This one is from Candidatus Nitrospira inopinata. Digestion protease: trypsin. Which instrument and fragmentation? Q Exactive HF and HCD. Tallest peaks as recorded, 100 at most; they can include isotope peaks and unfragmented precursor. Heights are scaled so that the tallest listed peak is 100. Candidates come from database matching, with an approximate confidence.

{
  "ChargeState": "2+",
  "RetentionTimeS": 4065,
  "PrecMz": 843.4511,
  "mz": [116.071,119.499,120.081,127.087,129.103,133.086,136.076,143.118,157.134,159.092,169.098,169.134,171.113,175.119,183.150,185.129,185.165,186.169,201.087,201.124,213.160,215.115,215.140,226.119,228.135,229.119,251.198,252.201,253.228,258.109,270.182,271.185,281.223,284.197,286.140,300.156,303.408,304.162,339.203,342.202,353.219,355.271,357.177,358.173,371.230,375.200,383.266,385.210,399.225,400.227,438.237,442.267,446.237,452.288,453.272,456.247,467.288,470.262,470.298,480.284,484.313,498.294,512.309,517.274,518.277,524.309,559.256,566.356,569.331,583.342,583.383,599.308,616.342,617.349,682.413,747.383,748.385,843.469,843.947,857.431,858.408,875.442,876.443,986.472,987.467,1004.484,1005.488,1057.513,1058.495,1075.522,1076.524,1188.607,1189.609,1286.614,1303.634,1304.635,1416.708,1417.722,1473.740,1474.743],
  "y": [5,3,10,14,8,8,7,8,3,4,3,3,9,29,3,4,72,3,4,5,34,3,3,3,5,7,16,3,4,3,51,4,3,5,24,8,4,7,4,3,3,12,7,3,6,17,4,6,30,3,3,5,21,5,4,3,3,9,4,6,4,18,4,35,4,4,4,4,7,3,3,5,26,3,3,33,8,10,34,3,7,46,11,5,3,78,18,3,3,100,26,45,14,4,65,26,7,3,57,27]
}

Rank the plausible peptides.
#1 VIGLDLAEQMVAAAER (confident, 99%)

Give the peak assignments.
IG-CO internal at 143.12; LA-CO internal at 157.13; IG internal at 171.11; y1 at 175.12; LA internal at 185.13; a2 at 185.17; a2 iso1 at 186.17; AE internal at 201.09; LD-CO internal at 201.12; b2 at 213.16; LD internal at 229.12; EQ internal at 258.11; b3 at 270.18; b3 iso1 at 271.19; IGL internal at 284.20; GLD internal at 286.14; DLA internal at 300.16; y2 at 304.16; LDL internal at 342.20; a4 at 355.27; y3-NH3 at 358.17; y3 at 375.20; b4 at 383.27; IGLD internal at 399.23; IGLD internal iso1 at 400.23; y4 at 446.24; a5 at 470.30; b5-H2O at 480.28; b5 at 498.29; y5 at 517.27; y5 iso1 at 518.28; y6 at 616.34; y6 iso1 at 617.35; b7 at 682.41; y7 at 747.38; y7 iso1 at 748.39; y8-H2O at 857.43; y8-NH3 at 858.41; y8 at 875.44; y8 iso1 at 876.44; y9-H2O at 986.47; y9-H2O iso1 at 987.47; y9 at 1004.48; y9 iso1 at 1005.49; y10-H2O at 1057.51; y10-NH3 at 1058.50; y10 at 1075.52; y10 iso1 at 1076.52; y11 at 1188.61; y11 iso1 at 1189.61; y12-NH3 at 1286.61; y12 at 1303.63; y12 iso1 at 1304.64; y13 at 1416.71; y13 iso1 at 1417.72; y14 at 1473.74; y14 iso1 at 1474.74